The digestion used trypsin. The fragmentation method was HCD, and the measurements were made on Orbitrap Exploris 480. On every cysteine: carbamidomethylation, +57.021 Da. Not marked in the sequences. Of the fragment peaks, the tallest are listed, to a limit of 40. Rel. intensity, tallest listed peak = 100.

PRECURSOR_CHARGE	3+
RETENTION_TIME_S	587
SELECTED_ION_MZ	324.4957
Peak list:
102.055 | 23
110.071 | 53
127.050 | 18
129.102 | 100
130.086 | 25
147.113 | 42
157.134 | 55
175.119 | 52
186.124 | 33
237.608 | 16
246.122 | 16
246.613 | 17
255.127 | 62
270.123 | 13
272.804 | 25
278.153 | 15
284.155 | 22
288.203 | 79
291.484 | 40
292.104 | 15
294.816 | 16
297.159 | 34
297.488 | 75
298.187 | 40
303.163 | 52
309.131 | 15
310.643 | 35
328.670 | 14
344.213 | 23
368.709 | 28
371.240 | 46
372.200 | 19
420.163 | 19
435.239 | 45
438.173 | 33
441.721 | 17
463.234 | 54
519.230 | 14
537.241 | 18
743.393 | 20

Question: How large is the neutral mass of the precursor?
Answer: Multiplying (m/z − 1.00728) by 3 gives a neutral mass of 970.465 Da.

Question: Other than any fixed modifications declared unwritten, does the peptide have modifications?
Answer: Yes. Modification list: oxidation on M6.

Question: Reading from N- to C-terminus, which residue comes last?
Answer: Arginine, written R.

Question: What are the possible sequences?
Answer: GNHEVM[+15.9949]IR [0.99]

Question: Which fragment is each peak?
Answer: 102.055 immonium E; 110.071 immonium H; 175.119 y_1; 288.203 y_2; 292.104 b_3-NH3; 303.163 precursor-CH4SO+++; 309.131 b_3; 371.240 y_3-CH4SO; 420.163 b_4-H2O; 435.239 y_3; 438.173 b_4; 519.230 b_5-H2O; 537.241 b_5

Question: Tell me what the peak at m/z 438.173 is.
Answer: Peak at m/z 438.173, assigned b_4: the first 4 residues (GNHE), charge 1+.

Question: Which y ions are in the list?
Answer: y1, y2 and y3.